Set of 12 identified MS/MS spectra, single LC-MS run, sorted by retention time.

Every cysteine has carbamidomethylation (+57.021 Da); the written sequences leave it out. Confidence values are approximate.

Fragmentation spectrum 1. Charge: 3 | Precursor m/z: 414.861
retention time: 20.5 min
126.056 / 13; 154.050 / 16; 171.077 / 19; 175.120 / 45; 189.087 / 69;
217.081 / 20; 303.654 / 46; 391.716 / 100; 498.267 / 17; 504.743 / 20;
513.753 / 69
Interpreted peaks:
175.120,y1
498.267,y4
391.716,y6^2+
513.753,y8^2+
217.081,b2
504.743,y8-18^2+
189.087,a2
Top candidate: SEEDQRPPER [90%]
Formula: C49H79N17O21
Matched intensity: 78%

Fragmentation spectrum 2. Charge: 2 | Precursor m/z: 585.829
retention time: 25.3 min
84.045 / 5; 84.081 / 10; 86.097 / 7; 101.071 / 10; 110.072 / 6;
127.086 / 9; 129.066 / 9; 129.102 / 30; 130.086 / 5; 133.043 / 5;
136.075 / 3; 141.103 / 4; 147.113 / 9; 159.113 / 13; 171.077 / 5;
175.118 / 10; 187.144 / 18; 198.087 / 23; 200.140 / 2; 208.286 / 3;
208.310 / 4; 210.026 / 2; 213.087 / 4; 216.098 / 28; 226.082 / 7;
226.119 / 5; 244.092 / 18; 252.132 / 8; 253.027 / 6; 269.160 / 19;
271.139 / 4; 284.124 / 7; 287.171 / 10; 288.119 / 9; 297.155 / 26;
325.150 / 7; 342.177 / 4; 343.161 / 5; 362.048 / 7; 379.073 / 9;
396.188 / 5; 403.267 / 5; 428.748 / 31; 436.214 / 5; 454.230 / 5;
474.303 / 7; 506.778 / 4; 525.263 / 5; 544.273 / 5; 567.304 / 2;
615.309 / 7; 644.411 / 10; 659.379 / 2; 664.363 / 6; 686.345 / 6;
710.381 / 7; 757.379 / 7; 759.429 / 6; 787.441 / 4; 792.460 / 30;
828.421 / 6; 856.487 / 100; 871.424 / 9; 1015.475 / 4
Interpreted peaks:
147.113,y1
403.267,y4
474.303,y5
644.411,y7
759.429,y8
856.487,y9
428.748,y9^2+
129.066,b2
216.098,b3
129.102,y1-18
130.086,y1-17
198.087,b3-18
297.155,b4-18
101.071,a2
213.087,internal PD
284.124,internal PDA
454.230,internal PDAVA
525.263,internal PDAVAA
84.081,K-17 immonium
Top candidate: GASVPDAVAAGKK [99%]
Formula: C50H87N15O17
Matched intensity: 50%

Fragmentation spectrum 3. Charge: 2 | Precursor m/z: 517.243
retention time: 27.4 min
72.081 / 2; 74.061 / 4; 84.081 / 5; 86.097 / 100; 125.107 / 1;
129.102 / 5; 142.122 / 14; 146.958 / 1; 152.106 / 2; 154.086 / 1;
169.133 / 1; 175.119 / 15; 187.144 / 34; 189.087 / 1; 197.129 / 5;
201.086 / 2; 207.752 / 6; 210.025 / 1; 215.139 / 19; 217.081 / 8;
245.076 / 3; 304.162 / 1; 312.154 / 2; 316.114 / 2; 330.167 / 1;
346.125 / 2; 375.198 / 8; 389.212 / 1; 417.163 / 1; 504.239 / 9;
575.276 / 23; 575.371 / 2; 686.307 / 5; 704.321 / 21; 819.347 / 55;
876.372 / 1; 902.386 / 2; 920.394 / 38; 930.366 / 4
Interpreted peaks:
175.119,y1
304.162,y2
375.198,y3
504.239,y4
575.276,y5
704.321,y6
819.347,y7
920.394,y8
215.139,b2
330.167,b3
686.307,y6-18
902.386,y8-18
197.129,b2-18
312.154,b3-18
187.144,a2
189.087,internal TD-28
201.086,internal EA
217.081,internal TD
245.076,internal DE
316.114,internal DEA
346.125,internal TDE
417.163,internal TDEA
74.061,T immonium
86.097,L/I immonium
Top candidate: ITDEAEAER [99%]
Formula: C41H68N12O19
Matched intensity: 88%

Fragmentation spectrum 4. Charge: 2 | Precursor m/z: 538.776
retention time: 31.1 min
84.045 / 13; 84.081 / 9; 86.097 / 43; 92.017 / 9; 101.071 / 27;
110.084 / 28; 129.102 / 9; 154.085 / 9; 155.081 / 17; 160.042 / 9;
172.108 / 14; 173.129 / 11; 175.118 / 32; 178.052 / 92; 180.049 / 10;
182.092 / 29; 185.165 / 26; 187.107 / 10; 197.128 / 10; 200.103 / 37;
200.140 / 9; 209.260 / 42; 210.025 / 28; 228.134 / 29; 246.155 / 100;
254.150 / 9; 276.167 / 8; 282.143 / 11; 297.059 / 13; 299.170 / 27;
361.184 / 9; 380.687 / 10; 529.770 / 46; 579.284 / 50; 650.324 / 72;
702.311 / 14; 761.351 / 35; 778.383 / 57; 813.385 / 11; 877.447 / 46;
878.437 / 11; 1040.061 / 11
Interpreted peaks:
175.118,y1
246.155,y2
361.184,y3
579.284,y5
650.324,y6
778.383,y7
877.447,y8
200.103,b2
299.170,b3
761.351,y7-17
380.687,y7-18^2+
182.092,b2-18
282.143,b3-17
813.385,b8-18
101.071,a1
172.108,a2
529.770,precursor-18^2+
200.140,internal VQ-28
228.134,internal VQ
84.045,Q-17 immonium
Top candidate: QAVQAAFDAR [99%]
Formula: C46H73N15O15
Matched intensity: 61%

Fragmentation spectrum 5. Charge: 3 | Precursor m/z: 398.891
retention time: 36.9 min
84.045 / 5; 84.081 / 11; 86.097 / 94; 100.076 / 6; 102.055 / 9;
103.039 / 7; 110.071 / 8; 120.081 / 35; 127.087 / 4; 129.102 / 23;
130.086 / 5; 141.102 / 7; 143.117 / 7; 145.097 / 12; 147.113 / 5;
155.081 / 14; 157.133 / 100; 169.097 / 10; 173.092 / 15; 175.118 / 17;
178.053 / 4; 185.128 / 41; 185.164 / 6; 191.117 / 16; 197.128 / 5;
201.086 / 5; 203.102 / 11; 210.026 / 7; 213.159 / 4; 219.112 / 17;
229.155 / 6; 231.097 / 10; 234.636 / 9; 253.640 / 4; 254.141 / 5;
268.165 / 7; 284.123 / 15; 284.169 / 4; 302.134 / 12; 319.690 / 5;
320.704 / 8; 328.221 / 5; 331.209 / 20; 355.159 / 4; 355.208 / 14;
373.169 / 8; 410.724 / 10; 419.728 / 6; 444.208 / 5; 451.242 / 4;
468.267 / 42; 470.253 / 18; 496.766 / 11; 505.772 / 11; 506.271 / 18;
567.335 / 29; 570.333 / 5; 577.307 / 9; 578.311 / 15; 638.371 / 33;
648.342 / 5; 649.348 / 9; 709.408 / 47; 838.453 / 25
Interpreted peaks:
175.118,y1
331.209,y3
468.267,y4
234.636,y4^2+
567.335,y5
284.169,y5^2+
638.371,y6
319.690,y6^2+
709.408,y7
355.208,y7^2+
838.453,y8
419.728,y8^2+
470.253,y9^2+
505.772,y10^2+
185.128,b2
451.242,y4-17
410.724,y8-18^2+
496.766,y10-18^2+
157.133,a2
145.097,internal AT-28
155.081,internal AT-18
173.092,internal AT
201.086,internal EA
203.102,internal TE-28
231.097,internal TE
284.123,internal ATE-18
302.134,internal ATE
373.169,internal ATEA
84.045,E-18 immonium
86.097,L/I immonium
102.055,E immonium
110.071,H immonium
Top candidate: ALATEAAVHGVR [99%]
Formula: C51H87N17O16
Matched intensity: 70%

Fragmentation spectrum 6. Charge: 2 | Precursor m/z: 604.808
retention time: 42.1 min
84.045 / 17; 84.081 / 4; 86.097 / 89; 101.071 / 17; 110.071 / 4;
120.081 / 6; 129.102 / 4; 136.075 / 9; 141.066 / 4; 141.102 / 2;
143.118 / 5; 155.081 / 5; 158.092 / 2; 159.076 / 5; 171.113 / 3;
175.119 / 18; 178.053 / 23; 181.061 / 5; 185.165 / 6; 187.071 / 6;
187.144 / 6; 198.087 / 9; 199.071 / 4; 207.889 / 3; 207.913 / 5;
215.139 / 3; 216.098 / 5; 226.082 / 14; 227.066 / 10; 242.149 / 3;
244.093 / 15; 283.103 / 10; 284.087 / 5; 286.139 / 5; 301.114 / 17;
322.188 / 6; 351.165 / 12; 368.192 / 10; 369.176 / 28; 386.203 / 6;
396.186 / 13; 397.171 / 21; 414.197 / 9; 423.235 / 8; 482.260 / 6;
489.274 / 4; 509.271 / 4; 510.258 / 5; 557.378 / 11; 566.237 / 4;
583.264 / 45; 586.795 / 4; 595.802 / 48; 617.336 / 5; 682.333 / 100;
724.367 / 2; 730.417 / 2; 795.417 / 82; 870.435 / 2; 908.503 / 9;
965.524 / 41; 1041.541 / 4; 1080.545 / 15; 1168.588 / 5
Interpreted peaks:
175.119,y1
322.188,y2
423.235,y3
583.264,y4
682.333,y5
795.417,y6
908.503,y7
965.524,y8
1080.545,y9
244.093,b2
301.114,b3
414.197,b4
158.092,y1-17
566.237,y4-17
226.082,b2-18
227.066,b2-17
283.103,b3-18
284.087,b3-17
396.186,b4-18
397.171,b4-17
509.271,b5-18
510.258,b5-17
101.071,a1
216.098,a2
386.203,a4
595.802,precursor-18^2+
143.118,internal GL-28
171.113,internal GL
286.139,internal DGL
84.045,Q-17 immonium
86.097,L/I immonium
120.081,F immonium
Top candidate: QDGLIVCTFR [99%]
Formula: C52H85N15O16S
Matched intensity: 76%

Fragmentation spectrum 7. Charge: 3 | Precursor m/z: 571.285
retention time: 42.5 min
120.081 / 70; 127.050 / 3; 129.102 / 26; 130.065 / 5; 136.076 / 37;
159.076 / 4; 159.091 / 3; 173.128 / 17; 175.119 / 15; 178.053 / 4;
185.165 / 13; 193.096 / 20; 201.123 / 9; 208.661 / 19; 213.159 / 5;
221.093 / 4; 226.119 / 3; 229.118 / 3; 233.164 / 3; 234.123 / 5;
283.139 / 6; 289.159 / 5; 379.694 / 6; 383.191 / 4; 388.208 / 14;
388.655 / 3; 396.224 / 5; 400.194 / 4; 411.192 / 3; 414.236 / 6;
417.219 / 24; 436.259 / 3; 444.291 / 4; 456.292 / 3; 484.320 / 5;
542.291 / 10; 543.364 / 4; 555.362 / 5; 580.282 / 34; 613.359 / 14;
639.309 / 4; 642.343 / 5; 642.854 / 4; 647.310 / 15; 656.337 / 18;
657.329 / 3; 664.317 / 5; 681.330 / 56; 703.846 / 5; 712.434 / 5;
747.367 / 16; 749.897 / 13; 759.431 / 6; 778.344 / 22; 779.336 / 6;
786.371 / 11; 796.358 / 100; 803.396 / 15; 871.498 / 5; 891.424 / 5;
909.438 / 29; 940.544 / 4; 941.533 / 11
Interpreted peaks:
175.119,y1
289.159,y2
417.219,y3
580.282,y4
681.330,y5
796.358,y6
909.438,y7
414.236,b4
542.291,b5
656.337,b6
803.396,b7
400.194,y3-17
778.344,y6-18
779.336,y6-17
891.424,y7-18
283.139,b3-18
396.224,b4-18
639.309,b6-17
786.371,b7-17
201.123,internal LD-28
229.118,internal LD
120.081,F immonium
136.076,Y immonium
Top candidate: GDKLQNFLDTYQNR [99%]
Formula: C74H114N22O25
Matched intensity: 62%

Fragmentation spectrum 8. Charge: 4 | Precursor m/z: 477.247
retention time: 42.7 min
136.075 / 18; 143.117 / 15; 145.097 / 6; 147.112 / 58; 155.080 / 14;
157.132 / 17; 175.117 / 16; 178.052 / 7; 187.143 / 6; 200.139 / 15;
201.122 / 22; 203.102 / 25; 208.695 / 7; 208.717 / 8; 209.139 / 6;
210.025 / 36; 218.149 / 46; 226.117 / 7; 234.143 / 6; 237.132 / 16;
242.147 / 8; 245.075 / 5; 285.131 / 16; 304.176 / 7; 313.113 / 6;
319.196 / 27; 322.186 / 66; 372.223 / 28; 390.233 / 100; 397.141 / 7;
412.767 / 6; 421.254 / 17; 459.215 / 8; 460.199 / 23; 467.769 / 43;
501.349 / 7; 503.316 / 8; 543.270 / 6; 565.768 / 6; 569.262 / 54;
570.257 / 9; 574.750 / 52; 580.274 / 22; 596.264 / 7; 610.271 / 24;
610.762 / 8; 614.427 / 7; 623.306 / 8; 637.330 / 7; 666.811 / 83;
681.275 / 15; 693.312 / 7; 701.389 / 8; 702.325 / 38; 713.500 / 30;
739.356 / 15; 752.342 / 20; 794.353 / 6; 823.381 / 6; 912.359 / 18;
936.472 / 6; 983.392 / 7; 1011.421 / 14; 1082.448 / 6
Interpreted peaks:
147.112,y1
218.149,y2
319.196,y3
390.233,y4
503.316,y5
322.186,b3
421.254,b4
623.306,b6
936.472,b9
666.811,b13^2+
702.325,b14^2+
200.139,y2-18
201.122,y2-17
372.223,y4-18
304.176,b3-18
157.132,a2
209.139,internal HV-28
237.132,internal HV
245.075,internal DE
Top candidate: AIHVSDEALHGSDAIATAK [99%]
Formula: C81H132N24O29
Matched intensity: 47%

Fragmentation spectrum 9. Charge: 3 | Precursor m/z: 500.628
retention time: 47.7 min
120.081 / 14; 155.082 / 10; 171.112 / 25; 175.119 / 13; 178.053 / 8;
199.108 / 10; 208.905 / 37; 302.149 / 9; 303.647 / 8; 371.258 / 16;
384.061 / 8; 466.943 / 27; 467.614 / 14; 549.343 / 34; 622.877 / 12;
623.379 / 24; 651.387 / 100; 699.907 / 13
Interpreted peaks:
175.119,y1
371.258,y6^2+
549.343,y10^2+
622.877,y11^2+
651.387,y12^2+
699.907,y13^2+
466.943,y13^3+
199.108,b2
171.112,a2
155.082,internal PG
302.149,internal PGF
120.081,F immonium
Top candidate: TPGFVAADLIALRR [90%]
Formula: C68H114N20O18
Matched intensity: 74%

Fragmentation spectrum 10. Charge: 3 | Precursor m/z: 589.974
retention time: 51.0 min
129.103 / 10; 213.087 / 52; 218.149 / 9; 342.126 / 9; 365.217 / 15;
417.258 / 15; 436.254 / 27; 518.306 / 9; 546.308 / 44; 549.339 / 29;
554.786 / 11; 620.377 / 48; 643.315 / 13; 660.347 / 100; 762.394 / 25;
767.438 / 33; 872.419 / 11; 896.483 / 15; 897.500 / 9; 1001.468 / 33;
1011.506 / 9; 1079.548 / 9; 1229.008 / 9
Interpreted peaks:
218.149,y2
365.217,y3
436.254,y4
549.339,y5
620.377,y6
767.438,y7
896.483,y8
1011.506,y9
554.786,y10^2+
417.258,b3
546.308,b4
660.347,b5
872.419,b7
1001.468,b8
129.103,y1-18
643.315,b5-17
518.306,a4
213.087,internal PD
342.126,internal PDE
Top candidate: RFLENPDEFALAFAK [99%]
Formula: C83H122N20O23
Matched intensity: 91%

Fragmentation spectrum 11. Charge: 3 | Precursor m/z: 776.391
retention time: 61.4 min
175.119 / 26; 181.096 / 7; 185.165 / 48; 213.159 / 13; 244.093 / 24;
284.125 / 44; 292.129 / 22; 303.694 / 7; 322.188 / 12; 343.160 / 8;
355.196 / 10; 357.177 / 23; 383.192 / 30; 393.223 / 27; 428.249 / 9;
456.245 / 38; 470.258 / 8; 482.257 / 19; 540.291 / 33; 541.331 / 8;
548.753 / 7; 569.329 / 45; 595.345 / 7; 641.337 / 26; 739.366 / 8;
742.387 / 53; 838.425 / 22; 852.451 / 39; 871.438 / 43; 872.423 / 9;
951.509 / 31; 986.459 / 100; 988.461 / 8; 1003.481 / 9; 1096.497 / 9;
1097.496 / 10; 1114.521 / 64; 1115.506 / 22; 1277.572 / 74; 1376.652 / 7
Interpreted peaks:
175.119,y1
322.188,y2
393.223,y3
540.291,y4
641.337,y5
742.387,y6
871.438,y7
986.459,y8
1114.521,y9
1277.572,y10
1376.652,y11
213.159,b2
456.245,b5
569.329,b6
852.451,b9
951.509,b10
1096.497,y9-18
1097.496,y9-17
548.753,y9-18^2+
185.165,a2
428.249,a5
541.331,a6
244.093,internal QD
284.125,internal PAD
292.129,internal YQ
343.160,internal VGGE
357.177,internal GGEI
383.192,internal PADV
482.257,internal PADVV
Top candidate: IVGGEIPADVVYQDETTFAFR [99%]
Formula: C106H159N25O34
Matched intensity: 88%

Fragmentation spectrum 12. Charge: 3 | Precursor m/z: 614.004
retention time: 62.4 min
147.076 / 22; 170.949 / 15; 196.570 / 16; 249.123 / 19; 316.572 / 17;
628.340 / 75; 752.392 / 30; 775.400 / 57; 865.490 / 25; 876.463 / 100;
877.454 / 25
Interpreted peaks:
147.076,y1
628.340,y5
775.400,y6
876.463,y7
752.392,b9
865.490,b10
249.123,internal TF
Top candidate: VGPGGVDGLLVTFERPVQ [90%]
Formula: C83H134N22O25
Matched intensity: 82%

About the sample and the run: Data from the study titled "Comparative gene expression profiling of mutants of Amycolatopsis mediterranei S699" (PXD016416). Sample from Amycolatopsis mediterranei S699. The sample: material: cells. Proteins were digested with trypsin. For these measurements the instrument was Q Exactive.